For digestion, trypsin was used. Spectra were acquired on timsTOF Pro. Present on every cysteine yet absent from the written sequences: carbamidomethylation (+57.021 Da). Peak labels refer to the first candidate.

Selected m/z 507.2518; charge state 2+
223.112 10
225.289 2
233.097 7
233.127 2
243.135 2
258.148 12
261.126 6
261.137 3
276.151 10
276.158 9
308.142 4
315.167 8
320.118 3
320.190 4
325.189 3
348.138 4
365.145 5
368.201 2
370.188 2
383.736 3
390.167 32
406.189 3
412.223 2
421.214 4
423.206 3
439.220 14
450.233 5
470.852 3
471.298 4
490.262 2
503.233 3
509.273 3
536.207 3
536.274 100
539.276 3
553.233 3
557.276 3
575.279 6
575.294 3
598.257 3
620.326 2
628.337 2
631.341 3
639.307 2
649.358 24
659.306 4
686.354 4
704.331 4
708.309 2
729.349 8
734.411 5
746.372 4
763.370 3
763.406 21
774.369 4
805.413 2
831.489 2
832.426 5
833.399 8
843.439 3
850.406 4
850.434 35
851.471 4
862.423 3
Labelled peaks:
233.127	internal PY-CO
258.148	y_2-H2O
261.126	internal PY
276.158	y_2
315.167	internal SNL
325.189	internal NLP
365.145	b_3
390.167	internal PYE
412.223	internal SNLP
421.214	y_3-H2O
439.220	y_3
536.274	y_4
557.276	b_5-H2O
575.279	b_5
631.341	y_5-H2O
649.358	y_5
746.372	y_6-NH3
763.406	y_6
832.426	y_7-H2O
833.399	y_7-NH3
850.434	y_7
Likeliest peptide: YSNLPYEK (99%)
Molecular formula: C47H68N10O15 | Error: +2.5 ppm | Bond coverage: 6 of 7 | Protein: L-lactate dehydrogenase (PBANKA_1117700, A0A509AKK4) | Protein positions: 131-138 | Order not fixed by the main ion series: E7-K8